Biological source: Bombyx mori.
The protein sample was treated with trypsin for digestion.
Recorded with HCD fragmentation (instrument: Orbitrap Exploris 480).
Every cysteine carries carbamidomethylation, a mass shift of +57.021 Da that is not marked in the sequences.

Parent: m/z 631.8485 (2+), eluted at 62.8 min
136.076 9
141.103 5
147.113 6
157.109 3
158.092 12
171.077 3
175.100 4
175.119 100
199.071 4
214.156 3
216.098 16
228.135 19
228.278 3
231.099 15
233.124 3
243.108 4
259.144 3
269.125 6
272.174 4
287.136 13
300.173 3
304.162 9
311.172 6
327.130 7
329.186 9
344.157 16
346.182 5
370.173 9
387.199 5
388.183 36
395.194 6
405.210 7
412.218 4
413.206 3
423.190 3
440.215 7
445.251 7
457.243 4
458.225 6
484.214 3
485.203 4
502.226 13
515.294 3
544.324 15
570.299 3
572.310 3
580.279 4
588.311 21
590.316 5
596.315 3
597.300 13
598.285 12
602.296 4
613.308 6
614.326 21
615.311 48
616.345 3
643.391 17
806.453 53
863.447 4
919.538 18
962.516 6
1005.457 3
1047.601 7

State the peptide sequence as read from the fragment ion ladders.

Converting the precursor at m/z 631.8485 (2+) to neutral mass gives 1261.682 Da.

y ions in order from the C-terminus, measured from water plus a proton (19.018):
y1 175.119: +156.101 = R
y3 346.182: +171.063 = perhaps G + N (order unknown)
y4 445.251: +99.069 = V
y5 544.324: +99.073 = V
y6 643.391: +99.067 = V
y7 806.453: +163.062 = Y
y8 919.538: +113.085 = L/I
y9 1047.601: +128.063 = Q
Taking the last y ion from MH+ leaves 215.09 = perhaps N + T, or Q + S (order unknown)

b ions: N-terminus first, starting mass one proton (1.007):
b2 216.098: +215.091 = perhaps N + T, or Q + S (order unknown)
b3 344.157: +128.059 = Q
b4 457.243: +113.086 = L/I

Together the steps give [gap 215.091]QLYVVV[gap 171.063]R, with each open stretch written as its mass. Read L as L or I.

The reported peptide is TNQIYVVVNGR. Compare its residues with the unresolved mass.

TN accounts for the 215.091 gap (calc. 215.091).
NG accounts for the 171.063 gap (calc. 171.064).
Total: 1261.678 Da calculated, 1261.682 Da from the precursor.

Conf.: 99%
Peak assignments: 175.119 = y1+, 346.182 = y3+, 445.251 = y4+, 544.324 = y5+, 643.391 = y6+, 806.453 = y7+, 919.538 = y8+, 1047.601 = y9+, 216.098 = b2+, 344.157 = b3+, 457.243 = b4+, 157.109 = y1-H2O+, 158.092 = y1-NH3+, 199.071 = b2-NH3+, 327.130 = b3-NH3+, 440.215 = b4-NH3+, 602.296 = b5-H2O+, 243.108 = internal-NQ, 136.076 = imm. Y